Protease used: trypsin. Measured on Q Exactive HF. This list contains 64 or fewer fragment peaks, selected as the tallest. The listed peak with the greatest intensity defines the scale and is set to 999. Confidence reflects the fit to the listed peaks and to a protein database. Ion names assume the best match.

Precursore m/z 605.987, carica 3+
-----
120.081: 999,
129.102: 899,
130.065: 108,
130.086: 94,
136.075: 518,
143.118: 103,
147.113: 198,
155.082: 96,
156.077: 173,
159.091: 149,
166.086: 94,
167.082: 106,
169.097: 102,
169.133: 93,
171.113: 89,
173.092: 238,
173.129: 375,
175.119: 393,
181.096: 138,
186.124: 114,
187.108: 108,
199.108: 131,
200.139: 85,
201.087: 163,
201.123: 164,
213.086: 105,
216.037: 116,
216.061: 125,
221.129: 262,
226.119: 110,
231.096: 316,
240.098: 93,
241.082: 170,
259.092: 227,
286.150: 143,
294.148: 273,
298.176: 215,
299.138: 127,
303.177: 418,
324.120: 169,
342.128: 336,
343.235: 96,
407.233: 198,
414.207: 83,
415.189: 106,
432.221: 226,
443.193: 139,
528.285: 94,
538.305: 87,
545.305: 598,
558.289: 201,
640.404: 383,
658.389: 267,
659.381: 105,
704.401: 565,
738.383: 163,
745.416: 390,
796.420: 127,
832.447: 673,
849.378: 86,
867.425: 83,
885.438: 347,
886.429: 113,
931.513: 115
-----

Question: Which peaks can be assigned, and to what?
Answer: a2 (173.092), y1 (175.119), b2 (201.087), y2-NH3 (286.150), y2 (303.177), y3-H2O (414.207), y3 (432.221), y4 (545.305), b6 (558.289), y5 (658.389), b8-H2O (738.383), y6 (745.416), y7 (832.447), b9-H2O (867.425), b9 (885.438)

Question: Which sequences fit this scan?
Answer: AEAKASPTEVSSILEQR [almost certain]

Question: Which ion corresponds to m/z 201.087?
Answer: That peak, m/z 201.087, is b2: the first 2 residues (AE), charge 1+.

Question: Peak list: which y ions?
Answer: y1, y2, y3, y4, y5, y6 and y7.

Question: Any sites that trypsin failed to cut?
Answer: Cleavage was missed after K4, for a total of 1.